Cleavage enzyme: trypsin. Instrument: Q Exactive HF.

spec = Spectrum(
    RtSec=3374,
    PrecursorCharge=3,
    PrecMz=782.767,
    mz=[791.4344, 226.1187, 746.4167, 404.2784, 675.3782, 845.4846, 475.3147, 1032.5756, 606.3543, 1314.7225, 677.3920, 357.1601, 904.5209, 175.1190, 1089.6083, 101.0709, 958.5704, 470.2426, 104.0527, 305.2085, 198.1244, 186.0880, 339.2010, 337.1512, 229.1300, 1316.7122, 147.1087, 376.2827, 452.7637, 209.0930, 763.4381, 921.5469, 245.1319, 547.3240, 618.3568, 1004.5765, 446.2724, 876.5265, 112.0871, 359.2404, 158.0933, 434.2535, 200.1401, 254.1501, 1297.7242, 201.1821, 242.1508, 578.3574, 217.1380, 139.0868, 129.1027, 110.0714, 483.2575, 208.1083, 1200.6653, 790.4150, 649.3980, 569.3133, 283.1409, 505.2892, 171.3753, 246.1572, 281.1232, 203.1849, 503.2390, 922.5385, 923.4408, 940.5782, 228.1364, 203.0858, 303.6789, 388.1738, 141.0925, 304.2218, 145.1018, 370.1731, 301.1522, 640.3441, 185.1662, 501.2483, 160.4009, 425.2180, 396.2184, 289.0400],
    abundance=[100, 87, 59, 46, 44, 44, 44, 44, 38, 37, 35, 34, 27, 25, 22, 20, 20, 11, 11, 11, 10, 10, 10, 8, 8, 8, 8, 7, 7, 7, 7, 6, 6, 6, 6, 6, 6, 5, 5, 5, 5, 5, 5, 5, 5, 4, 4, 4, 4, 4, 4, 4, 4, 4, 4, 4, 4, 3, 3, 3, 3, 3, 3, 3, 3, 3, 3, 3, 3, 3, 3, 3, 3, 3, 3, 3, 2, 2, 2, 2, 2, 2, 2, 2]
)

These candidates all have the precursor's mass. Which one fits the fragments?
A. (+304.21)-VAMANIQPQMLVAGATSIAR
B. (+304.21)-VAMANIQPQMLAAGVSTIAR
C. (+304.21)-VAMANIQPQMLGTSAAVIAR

The answer is (+304.21)-VAMANIQPQMLVAGATSIAR, option A.

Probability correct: 0.99
Fragment matches:
imm. Q 101.0709
imm. M 104.0527
imm. R-17 112.0871
y1-17 158.0933
y1 175.1190
int AN 186.0880
int QP-28 198.1244
int NI-28 200.1401
int AM 203.0858
int ML-28 217.1380
int QP 226.1187
int NI 228.1364
y2-17 229.1300
int IQ 242.1508
int ML 245.1319
y2 246.1572
int AGAT 301.1522
int IQP 339.2010
int PQM 357.1601
y3 359.2404
a1 376.2827
b1 404.2784
y4 446.2724
int PQML 470.2426
b2 475.3147
y5 547.3240
int PQMLV 569.3133
a3 578.3574
b3 606.3543
y6 618.3568
int PQMLVA 640.3441
a4 649.3980
y7 675.3782
b4 677.3920
y8 746.4167
a5 763.4381
b5 791.4344
y9 845.4846
a6 876.5265
b6 904.5209
y10 958.5704
b7 1032.5756
y11 1089.6083
y13 1314.7225